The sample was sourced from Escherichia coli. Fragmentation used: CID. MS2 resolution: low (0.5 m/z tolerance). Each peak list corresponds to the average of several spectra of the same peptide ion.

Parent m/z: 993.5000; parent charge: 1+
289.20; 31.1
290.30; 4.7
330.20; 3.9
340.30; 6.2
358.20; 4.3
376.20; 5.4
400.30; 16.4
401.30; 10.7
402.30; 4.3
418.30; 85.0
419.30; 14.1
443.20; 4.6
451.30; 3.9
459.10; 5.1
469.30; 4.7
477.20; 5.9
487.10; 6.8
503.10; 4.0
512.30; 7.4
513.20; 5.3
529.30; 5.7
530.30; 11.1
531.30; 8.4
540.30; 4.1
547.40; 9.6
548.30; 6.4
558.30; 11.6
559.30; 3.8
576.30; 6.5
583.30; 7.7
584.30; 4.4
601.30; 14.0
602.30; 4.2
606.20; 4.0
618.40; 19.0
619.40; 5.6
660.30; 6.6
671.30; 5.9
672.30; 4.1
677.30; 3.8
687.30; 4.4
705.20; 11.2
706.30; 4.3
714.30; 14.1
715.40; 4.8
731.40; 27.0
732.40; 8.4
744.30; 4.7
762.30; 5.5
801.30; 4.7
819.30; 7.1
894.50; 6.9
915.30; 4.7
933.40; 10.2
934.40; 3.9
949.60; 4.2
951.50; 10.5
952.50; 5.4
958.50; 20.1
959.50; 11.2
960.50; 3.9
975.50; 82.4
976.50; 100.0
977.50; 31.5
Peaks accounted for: {"precursor-NH3": 976.50, "y4": 418.30, "precursor-H2O": 975.50, "y3": 289.20, "y7": 731.40, "y6": 618.40, "y4-H2O": 400.30, "y7-NH3": 714.30, "y6-NH3": 601.30, "b5-H2O": 558.30, "b6": 705.20, "y5-NH3": 530.30, "y5": 547.40, "y7+i": 732.40, "y6+i": 619.40, "y7-NH3+i": 715.40, "b6+i": 706.30, "y6-NH3+i": 602.30, "b5-H2O+i": 559.30}
Peptide: VYLAEEGGR
ID confidence: very strong, 99%
Molecular formula: C43H68N12O15
Monoisotopic mass: 992.4927 Da
Intensity explained: 60%
Stretches of unproven order: V1-Y2, G7-R9